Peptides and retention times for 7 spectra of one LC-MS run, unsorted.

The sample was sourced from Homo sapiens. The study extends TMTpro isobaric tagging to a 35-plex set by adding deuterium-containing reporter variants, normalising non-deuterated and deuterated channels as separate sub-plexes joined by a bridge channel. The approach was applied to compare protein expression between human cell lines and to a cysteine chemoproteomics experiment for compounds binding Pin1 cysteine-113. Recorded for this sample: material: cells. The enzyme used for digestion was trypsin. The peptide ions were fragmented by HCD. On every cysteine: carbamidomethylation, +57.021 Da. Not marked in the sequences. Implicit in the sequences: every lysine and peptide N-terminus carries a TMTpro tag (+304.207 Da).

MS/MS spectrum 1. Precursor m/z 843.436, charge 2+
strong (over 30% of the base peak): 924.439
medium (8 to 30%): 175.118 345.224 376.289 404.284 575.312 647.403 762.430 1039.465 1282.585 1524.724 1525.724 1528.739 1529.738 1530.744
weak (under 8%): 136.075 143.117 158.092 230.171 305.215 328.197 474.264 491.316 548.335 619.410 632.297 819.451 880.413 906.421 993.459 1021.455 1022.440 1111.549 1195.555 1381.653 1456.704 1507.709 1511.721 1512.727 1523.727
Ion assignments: 136.075: Imm-Y, 158.092: y(1)-NH3+, 175.118: y(1)+, 305.215: cleaved tag, 328.197: y(3)-NH3+, 345.224: y(3)+, 376.289: a(1)+, 404.284: b(1)+, 474.264: y(4)+, 491.316: b(2)+, 548.335: b(3)+, 575.312: y(5)+, 619.410: a(4)+, 647.403: b(4)+, 762.430: b(5)+, 819.451: b(6)+, 906.421: y(8)-H2O+, 924.439: y(8)+, 1021.455: y(9)-H2O+, 1022.440: y(9)-NH3+, 1039.465: y(9)+, 1111.549: b(8)+, 1195.555: y(11)+, 1282.585: y(12)+
Sequence: VSGVDGYETEGIR
Est. probability: 0.99
Other contenders: n/a
RT (min): 32.6

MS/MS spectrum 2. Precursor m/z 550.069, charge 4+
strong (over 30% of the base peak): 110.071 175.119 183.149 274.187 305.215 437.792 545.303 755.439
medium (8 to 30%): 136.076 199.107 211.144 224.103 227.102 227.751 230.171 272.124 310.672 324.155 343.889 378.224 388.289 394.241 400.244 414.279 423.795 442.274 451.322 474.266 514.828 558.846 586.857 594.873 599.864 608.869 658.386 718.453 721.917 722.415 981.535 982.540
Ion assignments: 110.071: Imm-H, 175.119: y(1)+, 183.149: int(PI-CO), 199.107: int(TP), 211.144: int(PI), 227.102: int(PE), 272.124: int(AAE), 274.187: y(2)+, 305.215: cleaved tag, 324.155: int(PEP), 378.224: y(7)++, 414.279: a(1)+, 437.792: b(2)++, 442.274: b(1)+, 474.266: y(4)+, 514.828: b(4)++, 545.303: y(5)+, 599.864: b(6)-H2O++, 608.869: b(6)++, 658.386: y(6)+, 721.917: b(8)++, 722.415: b(8)++ iso1, 755.439: y(7)+, 981.535: y(9)+, 982.540: y(9)+ iso1
Sequence: HKPGSTPEPIAAEVR
Est. probability: 0.99
Other contenders: n/a
RT (min): 25.6

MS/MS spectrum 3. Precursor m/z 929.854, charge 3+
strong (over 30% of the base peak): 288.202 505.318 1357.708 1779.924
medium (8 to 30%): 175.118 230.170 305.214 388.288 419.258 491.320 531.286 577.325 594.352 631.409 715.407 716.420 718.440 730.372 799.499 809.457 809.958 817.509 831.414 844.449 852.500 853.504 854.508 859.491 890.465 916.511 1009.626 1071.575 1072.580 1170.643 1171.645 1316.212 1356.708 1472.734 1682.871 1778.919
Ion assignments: 175.118: y(1)+, 288.202: y(2)+, 305.214: cleaved tag, 419.258: b(1)+, 505.318: b(4)++, 531.286: y(5)+, 577.325: b(3)+, 631.409: int(TKP), 715.407: y(7)+, 716.420: b(8)++, 809.457: b(10)++, 809.958: b(10)++ iso1, 844.449: y(8)+, 1009.626: b(4)+, 1071.575: y(10)+, 1072.580: y(10)+ iso1, 1170.643: y(11)+, 1171.645: y(11)+ iso1, 1356.708: y(13)+, 1357.708: y(13)+ iso1, 1778.919: y(17)+
Sequence: NGTKPPLDADVNLEAIAGDLR
Est. probability: 0.99
Other contenders: n/a
RT (min): 85.0

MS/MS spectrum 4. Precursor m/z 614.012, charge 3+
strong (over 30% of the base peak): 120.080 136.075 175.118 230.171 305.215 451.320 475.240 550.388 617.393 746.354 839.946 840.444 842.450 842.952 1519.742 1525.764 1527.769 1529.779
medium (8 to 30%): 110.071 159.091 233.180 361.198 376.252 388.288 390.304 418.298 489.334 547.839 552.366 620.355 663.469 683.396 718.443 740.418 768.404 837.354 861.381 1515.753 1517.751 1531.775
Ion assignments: 159.091: Imm-W, 175.118: y(1)+, 305.215: cleaved tag, 361.198: y(2)+, 390.304: a(1)+, 418.298: b(1)+, 475.240: y(3)+, 547.839: b(4)++, 683.396: b(7)++, 740.418: b(8)++, 746.354: y(6)+, 861.381: y(7)+
Sequence: IKEDVGDNWR
Est. probability: 0.99
Other contenders: n/a
RT (min): 38.7

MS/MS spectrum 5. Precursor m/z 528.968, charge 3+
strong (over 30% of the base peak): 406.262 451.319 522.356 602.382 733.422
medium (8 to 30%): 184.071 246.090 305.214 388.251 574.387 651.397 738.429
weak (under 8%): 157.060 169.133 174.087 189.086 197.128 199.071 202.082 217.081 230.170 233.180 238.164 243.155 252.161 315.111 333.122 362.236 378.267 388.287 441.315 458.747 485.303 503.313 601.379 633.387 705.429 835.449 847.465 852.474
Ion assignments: 169.133: int(PV-CO), 174.087: int(NS-CO), 184.071: int(NS-H2O), 189.086: int(SE-CO), 197.128: int(PV), 199.071: int(SE-H2O), 202.082: int(NS), 217.081: int(SE), 246.090: int(MN), 305.214: cleaved tag, 315.111: int(MNS-H2O), 333.122: int(MNS), 378.267: a(1)+, 406.262: b(1)+, 451.319: y(1)+, 485.303: b(2)-H2O+, 503.313: b(2)+, 522.356: y(2)+, 574.387: a(3)+, 602.382: b(3)+, 633.387: y(3)-H2O+, 651.397: y(3)+, 705.429: a(4)+, 733.422: b(4)+, 738.429: y(4)+, 835.449: y(5)-NH3+, 847.465: b(5)+, 852.474: y(5)+
Sequence: TPVMNSEAK
Est. probability: 0.99
Other contenders: n/a
RT (min): 26.9

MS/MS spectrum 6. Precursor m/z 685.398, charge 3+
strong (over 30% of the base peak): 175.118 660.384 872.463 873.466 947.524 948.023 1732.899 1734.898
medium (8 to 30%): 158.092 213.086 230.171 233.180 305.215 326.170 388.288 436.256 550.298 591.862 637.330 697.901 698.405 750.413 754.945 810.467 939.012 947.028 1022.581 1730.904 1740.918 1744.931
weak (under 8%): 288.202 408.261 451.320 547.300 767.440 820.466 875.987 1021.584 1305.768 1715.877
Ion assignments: 158.092: y(1)-NH3+, 175.118: y(1)+, 288.202: y(2)+, 305.215: cleaved tag, 326.170: int(PDL), 408.261: a(1)+, 436.256: b(1)+, 547.300: y(4)+, 550.298: b(2)+, 591.862: b(5)++, 637.330: b(3)+, 660.384: y(5)+, 697.901: b(7)++, 698.405: b(7)++ iso1, 750.413: b(4)+, 872.463: y(7)+, 873.466: y(7)+ iso1
Sequence: MNSLKPDLMQLR
Est. probability: 0.99
Other contenders: n/a
RT (min): 67.0

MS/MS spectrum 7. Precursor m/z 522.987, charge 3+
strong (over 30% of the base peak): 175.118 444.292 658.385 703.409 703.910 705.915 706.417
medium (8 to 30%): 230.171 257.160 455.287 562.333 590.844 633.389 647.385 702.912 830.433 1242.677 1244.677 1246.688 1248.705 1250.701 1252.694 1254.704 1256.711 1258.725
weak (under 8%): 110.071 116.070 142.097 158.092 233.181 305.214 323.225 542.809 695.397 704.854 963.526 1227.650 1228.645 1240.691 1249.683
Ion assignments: 158.092: y(1)-NH3+, 175.118: y(1)+, 257.160: y(2)-NH3+, 305.214: cleaved tag, 444.292: y(4)+, 455.287: b(3)++, 562.333: b(5)++, 590.844: b(6)++, 647.385: b(7)++, 658.385: y(6)+, 830.433: y(8)+
Sequence: KGDVDGLVR
Est. probability: 0.99
Other contenders: n/a
RT (min): 30.1